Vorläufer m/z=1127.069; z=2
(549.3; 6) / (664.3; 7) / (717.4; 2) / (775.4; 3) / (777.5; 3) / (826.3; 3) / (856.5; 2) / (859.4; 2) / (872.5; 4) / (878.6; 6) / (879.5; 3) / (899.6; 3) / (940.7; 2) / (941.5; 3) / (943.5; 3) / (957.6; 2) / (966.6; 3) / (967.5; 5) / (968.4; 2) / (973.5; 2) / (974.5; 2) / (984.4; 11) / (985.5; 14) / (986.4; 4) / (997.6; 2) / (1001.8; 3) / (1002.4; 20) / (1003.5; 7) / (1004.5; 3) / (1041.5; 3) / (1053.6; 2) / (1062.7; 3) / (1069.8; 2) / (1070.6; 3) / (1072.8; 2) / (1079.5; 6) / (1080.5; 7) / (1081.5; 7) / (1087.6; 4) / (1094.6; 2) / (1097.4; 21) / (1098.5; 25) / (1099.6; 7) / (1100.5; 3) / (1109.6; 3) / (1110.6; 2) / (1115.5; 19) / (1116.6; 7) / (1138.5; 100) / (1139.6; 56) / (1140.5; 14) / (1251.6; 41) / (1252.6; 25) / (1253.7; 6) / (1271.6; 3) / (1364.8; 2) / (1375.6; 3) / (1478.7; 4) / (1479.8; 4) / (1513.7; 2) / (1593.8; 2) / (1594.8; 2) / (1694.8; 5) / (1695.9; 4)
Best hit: SATLWTDNIIPYTIDSSLSR 99%
Modified residues: none | Matched intensity: 80% | Backbone bonds with an ion: 12 of 19 | Precursor neutral mass: 2252.123 Da
Labelled peaks:
(549.3; 6) (y5) / (664.3; 7) (y6) / (717.4; 2) (?) / (775.4; 3) (b7) / (777.5; 3) (y7) / (826.3; 3) (?) / (856.5; 2) (?) / (859.4; 2) (?) / (872.5; 4) (b8-NH3) / (878.6; 6) (y8) / (879.5; 3) (y8 iso1) / (899.6; 3) (?) / (940.7; 2) (?) / (941.5; 3) (?) / (943.5; 3) (?) / (957.6; 2) (?) / (966.6; 3) (?) / (967.5; 5) (?) / (968.4; 2) (?) / (973.5; 2) (?) / (974.5; 2) (a9) / (984.4; 11) (b9-H2O) / (985.5; 14) (b9-NH3) / (986.4; 4) (b9-NH3 iso1) / (997.6; 2) (y17++) / (1001.8; 3) (?) / (1002.4; 20) (b9) / (1003.5; 7) (b9 iso1) / (1004.5; 3) (?) / (1041.5; 3) (y9) / (1053.6; 2) (?) / (1062.7; 3) (?) / (1069.8; 2) (?) / (1070.6; 3) (?) / (1072.8; 2) (?) / (1079.5; 6) (?) / (1080.5; 7) (?) / (1081.5; 7) (?) / (1087.6; 4) (a10) / (1094.6; 2) (?) / (1097.4; 21) (b10-H2O) / (1098.5; 25) (b10-NH3) / (1099.6; 7) (b10-NH3 iso1) / (1100.5; 3) (?) / (1109.6; 3) (?) / (1110.6; 2) (?) / (1115.5; 19) (b10) / (1116.6; 7) (b10 iso1) / (1138.5; 100) (y10) / (1139.6; 56) (y10 iso1) / (1140.5; 14) (?) / (1251.6; 41) (y11) / (1252.6; 25) (y11 iso1) / (1253.7; 6) (?) / (1271.6; 3) (?) / (1364.8; 2) (y12) / (1375.6; 3) (b12) / (1478.7; 4) (y13) / (1479.8; 4) (y13 iso1) / (1513.7; 2) (?) / (1593.8; 2) (y14) / (1594.8; 2) (y14 iso1) / (1694.8; 5) (y15) / (1695.9; 4) (y15 iso1)

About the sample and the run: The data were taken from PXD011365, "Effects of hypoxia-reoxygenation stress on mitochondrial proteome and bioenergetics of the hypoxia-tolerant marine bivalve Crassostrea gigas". The sample analysed here came from Magallana gigas. Experimental condition: material: gill mitochondria; extract: phosphoprotein-enriched mitochondrial proteins. Peptides were produced with trypsin as the protease. Expect fragment mass errors of up to 0.5 m/z.